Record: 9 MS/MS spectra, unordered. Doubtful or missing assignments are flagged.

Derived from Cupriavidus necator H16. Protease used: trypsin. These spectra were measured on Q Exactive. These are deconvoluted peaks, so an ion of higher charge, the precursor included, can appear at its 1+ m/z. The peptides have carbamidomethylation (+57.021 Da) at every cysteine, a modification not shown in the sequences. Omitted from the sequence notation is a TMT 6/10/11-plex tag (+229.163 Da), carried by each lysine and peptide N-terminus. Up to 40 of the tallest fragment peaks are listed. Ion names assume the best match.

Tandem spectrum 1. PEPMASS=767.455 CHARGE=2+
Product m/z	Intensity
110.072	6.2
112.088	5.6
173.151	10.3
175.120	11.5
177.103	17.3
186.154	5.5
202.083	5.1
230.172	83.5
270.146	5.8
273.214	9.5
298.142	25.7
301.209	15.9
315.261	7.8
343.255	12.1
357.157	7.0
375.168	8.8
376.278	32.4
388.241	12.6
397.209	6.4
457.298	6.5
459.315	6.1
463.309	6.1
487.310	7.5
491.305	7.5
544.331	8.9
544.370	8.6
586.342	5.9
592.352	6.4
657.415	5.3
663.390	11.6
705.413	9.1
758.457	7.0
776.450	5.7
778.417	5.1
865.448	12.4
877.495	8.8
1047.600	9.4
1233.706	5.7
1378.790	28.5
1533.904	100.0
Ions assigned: 376.278 is y1+, 463.309 is y2+, 705.413 is y5+, 776.450 is y6+, 877.495 is y7+, 1047.600 is y9+, 1233.706 is y11+, 301.209 is b1+, 388.241 is b2+, 487.310 is b3+, 544.331 is b4+, 657.415 is b5+, 758.457 is b6+, 273.214 is a1+, 459.315 is a3+, 1533.904 is parent+, 230.172 is intact tag
Sequence: ASVGLTAGGQSK
Est. probability: 0.99
Molecular formula: C60[13C]8H118N16[15N]2O21
Neutral mass: 1532.895 Da

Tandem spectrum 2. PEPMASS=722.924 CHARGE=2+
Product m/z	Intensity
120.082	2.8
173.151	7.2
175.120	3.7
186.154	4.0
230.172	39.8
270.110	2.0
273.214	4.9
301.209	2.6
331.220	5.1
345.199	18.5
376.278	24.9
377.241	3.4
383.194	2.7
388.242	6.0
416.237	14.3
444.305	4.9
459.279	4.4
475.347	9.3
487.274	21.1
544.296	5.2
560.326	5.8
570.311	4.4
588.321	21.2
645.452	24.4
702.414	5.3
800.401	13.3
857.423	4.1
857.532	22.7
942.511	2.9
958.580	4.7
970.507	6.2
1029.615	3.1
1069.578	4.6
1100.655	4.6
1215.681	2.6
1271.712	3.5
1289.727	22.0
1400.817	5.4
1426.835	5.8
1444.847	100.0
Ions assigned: 376.278 is y1+, 475.347 is y2+, 645.452 is y4+, 857.532 is y6+, 958.580 is y7+, 1029.615 is y8+, 1100.655 is y9+, 345.199 is b1+, 416.237 is b2+, 487.274 is b3+, 588.321 is b4+, 800.401 is b6+, 857.423 is b7+, 970.507 is b8+, 1069.578 is b9+, 570.311 is b4-H2O+, 388.242 is a2+, 459.279 is a3+, 560.326 is a4+, 942.511 is a8+, 1444.847 is parent+, 270.110 is int(PDG), 383.194 is int(PDGL), 230.172 is intact tag
Sequence: DAATPDGLVK
Est. probability: 0.99
Molecular formula: C58[13C]8H111N13[15N]2O20
Neutral mass: 1443.833 Da

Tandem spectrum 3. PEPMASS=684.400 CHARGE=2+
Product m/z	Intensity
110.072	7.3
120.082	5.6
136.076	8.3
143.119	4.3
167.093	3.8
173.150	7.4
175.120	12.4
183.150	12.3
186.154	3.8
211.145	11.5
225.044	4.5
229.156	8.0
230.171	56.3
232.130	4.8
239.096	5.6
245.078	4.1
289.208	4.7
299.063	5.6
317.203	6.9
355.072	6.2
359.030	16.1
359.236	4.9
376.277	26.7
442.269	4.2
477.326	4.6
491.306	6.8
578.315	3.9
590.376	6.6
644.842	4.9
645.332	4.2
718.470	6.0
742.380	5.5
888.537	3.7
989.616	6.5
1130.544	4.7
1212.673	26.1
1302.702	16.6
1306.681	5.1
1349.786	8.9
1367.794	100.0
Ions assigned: 376.277 is y1+, 477.326 is y2+, 317.203 is b1+, 578.315 is b4+, 289.208 is a1+, 1367.794 is parent+, 120.082 is immonium F, 230.171 is intact tag
Sequence: SFGGP[Oxidation]TVTK
Est. probability: 0.35
Neutral mass: 1366.785 Da

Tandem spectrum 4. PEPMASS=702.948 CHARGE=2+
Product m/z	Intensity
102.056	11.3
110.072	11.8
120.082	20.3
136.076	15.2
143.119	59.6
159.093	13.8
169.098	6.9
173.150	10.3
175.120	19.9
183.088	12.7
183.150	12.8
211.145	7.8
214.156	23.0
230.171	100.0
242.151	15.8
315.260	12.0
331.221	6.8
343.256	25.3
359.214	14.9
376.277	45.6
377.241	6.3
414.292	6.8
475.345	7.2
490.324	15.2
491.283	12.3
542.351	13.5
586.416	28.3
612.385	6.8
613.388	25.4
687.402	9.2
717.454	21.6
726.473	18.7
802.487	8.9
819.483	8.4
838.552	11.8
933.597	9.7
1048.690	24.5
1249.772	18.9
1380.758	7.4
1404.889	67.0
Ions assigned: 376.277 is y1+, 586.416 is y3+, 802.487 is y5+, 343.256 is b1+, 490.324 is b2+, 819.483 is b5+, 315.260 is a1+, 1404.889 is parent+, 102.056 is immonium E, 120.082 is immonium F, 230.171 is intact tag
Sequence: LFISEPIK
Est. probability: 0.98
Molecular formula: C62[13C]8H115N11[15N]2O16
Neutral mass: 1403.881 Da

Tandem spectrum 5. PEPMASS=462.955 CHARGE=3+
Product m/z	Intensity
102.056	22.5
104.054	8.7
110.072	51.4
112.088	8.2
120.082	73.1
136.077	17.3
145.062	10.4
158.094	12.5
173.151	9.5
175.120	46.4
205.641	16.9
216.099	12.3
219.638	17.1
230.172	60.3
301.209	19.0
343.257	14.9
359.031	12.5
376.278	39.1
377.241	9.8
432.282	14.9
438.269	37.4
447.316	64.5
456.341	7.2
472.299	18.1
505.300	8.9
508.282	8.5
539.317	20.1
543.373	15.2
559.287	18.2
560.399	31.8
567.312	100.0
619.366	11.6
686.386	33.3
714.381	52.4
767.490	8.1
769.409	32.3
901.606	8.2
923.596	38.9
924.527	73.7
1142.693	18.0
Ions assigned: 376.278 is y1+, 447.316 is y2+, 560.399 is y3+, 301.209 is b1+, 438.269 is b2+, 219.638 is b2++, 567.312 is b3+, 714.381 is b4+, 543.373 is y3-NH3+, 539.317 is a3+, 686.386 is a4+, 102.056 is immonium E, 110.072 is immonium H, 120.082 is immonium F, 230.172 is intact tag
Sequence: AHEFLIAK
Est. probability: 0.99
Molecular formula: C60[13C]8H109N13[15N]2O15
Neutral mass: 1385.843 Da

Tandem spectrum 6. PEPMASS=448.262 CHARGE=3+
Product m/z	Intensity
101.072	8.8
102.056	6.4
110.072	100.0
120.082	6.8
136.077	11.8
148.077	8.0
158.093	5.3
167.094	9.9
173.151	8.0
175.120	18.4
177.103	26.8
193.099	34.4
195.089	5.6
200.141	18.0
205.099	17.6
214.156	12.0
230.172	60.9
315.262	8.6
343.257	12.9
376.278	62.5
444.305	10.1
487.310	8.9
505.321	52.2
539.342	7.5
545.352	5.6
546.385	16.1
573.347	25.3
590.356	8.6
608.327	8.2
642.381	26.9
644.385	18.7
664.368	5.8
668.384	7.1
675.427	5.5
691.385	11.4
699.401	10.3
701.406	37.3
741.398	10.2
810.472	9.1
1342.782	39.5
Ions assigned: 376.278 is y1+, 505.321 is y2+, 642.381 is y3+, 699.401 is y4+, 343.257 is b1+, 444.305 is b2+, 573.347 is b3+, 644.385 is b4+, 701.406 is b5+, 487.310 is y2-H2O+, 315.262 is a1+, 545.352 is a3+, 1342.782 is parent+, 167.094 is int(GH-CO), 195.089 is int(GH), 102.056 is immonium E, 110.072 is immonium H, 230.172 is intact tag
Sequence: LTEAGHEK
Est. probability: 0.99
Molecular formula: C53[13C]8H101N13[15N]2O18
Neutral mass: 1341.764 Da

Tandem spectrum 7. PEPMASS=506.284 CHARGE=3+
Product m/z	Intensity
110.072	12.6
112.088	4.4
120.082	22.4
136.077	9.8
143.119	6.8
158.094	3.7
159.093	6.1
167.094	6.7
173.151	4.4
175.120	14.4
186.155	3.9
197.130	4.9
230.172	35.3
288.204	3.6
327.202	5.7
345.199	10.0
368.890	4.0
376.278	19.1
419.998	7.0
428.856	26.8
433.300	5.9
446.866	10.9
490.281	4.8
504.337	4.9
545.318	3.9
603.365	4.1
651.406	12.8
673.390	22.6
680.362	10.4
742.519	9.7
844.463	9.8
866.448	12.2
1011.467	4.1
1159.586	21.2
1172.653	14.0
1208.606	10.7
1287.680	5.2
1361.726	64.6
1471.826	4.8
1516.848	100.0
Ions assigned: 376.278 is y1+, 433.300 is y2+, 504.337 is y3+, 651.406 is y4+, 1172.653 is y9+, 345.199 is b1+, 545.318 is b3+, 866.448 is b6+, 1516.848 is parent+, 120.082 is immonium F, 230.172 is intact tag
Sequence: DVTLADFAGK with a sodium ion in place of a proton (+21.982 Da) (unlocalised)
Est. probability: 0.90
Neutral mass: 1515.830 Da

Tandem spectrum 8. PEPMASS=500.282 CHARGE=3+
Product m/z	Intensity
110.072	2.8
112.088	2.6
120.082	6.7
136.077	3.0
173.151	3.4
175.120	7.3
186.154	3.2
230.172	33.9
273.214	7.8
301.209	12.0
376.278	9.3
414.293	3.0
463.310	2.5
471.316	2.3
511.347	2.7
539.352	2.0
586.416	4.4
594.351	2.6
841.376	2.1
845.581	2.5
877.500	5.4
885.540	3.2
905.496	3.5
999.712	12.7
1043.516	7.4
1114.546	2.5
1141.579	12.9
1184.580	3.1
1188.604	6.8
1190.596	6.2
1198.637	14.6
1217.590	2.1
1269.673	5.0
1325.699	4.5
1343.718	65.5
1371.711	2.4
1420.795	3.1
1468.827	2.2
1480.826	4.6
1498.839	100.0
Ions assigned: 376.278 is y1+, 463.310 is y2+, 594.351 is y3+, 1198.637 is y9+, 301.209 is b1+, 511.347 is b3+, 905.496 is b7+, 273.214 is a1+, 877.500 is a7+, 1498.839 is parent+, 230.172 is intact tag
Sequence: APLVSGEMSK + a sodium ion in place of a proton (+21.982 Da) (site open)
Est. probability: 0.40
Neutral mass: 1497.824 Da

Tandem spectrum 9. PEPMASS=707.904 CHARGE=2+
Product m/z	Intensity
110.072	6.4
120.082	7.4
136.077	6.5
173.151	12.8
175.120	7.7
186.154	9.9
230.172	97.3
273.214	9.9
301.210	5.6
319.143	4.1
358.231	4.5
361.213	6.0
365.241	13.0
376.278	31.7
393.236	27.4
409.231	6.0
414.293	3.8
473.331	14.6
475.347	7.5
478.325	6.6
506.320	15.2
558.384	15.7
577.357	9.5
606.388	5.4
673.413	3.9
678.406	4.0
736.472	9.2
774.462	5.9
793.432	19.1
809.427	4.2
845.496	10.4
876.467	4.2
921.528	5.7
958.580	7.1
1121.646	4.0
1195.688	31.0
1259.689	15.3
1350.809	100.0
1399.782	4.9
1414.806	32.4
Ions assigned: 376.278 is y1+, 475.347 is y2+, 393.236 is b1+, 506.320 is b2+, 577.357 is b3+, 678.406 is b4+, 793.432 is b5+, 558.384 is y3-CH4SO+, 673.413 is y4-CH4SO+, 774.462 is y5-CH4SO+, 845.496 is y6-CH4SO+, 958.580 is y7-CH4SO+, 876.467 is b6-CH4SO+, 365.241 is a1+, 478.325 is a2+, 1414.806 is parent+, 136.077 is immonium Y, 230.172 is intact tag
Sequence: YIATDM[Oxidation]VK
Est. probability: 0.99
Molecular formula: C58[13C]8H109N11[15N]2O18S
Neutral mass: 1413.793 Da